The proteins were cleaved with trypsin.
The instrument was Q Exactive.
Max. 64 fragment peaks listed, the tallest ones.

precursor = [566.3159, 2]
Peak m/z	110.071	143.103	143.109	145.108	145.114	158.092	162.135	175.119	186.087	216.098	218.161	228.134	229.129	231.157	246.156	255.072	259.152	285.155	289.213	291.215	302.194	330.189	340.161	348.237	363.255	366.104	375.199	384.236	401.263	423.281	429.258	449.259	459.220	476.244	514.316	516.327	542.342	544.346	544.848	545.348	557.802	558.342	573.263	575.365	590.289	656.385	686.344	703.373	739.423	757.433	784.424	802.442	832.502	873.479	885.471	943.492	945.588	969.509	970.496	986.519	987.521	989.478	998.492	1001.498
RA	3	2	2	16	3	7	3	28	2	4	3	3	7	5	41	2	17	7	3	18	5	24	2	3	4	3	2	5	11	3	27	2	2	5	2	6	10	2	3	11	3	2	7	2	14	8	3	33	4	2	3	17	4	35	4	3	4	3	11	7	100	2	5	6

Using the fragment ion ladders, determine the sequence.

The precursor m/z of 566.3159 at charge 2+ translates to a neutral mass of 1130.617 Da.

y series (read from the C-terminus; start 19.018, water plus a proton):
y1 175.119: +156.101 = R
y2 246.156: +71.037 = A
y3 375.199: +129.043 = E
y4 476.244: +101.045 = T
y5 590.289: +114.045 = N
y6 703.373: +113.084 = L/I
y7 802.442: +99.069 = V
y8 873.479: +71.037 = A
The last y ion falls 258.15 short of MH+, which corresponds to N with the terminal +144.10

b ions in order from the N-terminus, measured from a proton (1.007):
b1 259.152: +258.145 = N with the terminal +144.10
b2 330.189: +71.037 = A
b3 429.258: +99.069 = V
b4 542.342: +113.084 = L/I
b5 656.385: +114.043 = N
b6 757.433: +101.048 = T
(MH+ - H2O) less the final b ion: 356.18 = a gap, not read here

The spectrum is assigned to (itraq4)-NAVLNTEAR, calculated mass 1130.617 Da. The steps do not tell L from I, so the letters chosen there are not shown by the ladders.

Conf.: very strong, 99%
Peak assignments:
y(2) 246.156
y(8) 873.479
y(6) 703.373
y(1) 175.119
b(3) 429.258
b(2) 330.189
y(7) 802.442
b(1) 259.152
intact tag 145.108
y(5) 590.289
a(3) 401.263
b(4) 542.342
b(5) 656.385
y(5)-NH3 573.263
y(1)-NH3 158.092
y(2)-NH3 229.129
a(2) 302.194
a(1) 231.157
y(4) 476.244
b(6)-H2O 739.423
internal NT 216.098
y(6)-NH3 686.344
precursor-NH3++ 557.802
y(7)-H2O 784.424
internal LN 228.134
b(6) 757.433
y(3) 375.199
y(4)-NH3 459.220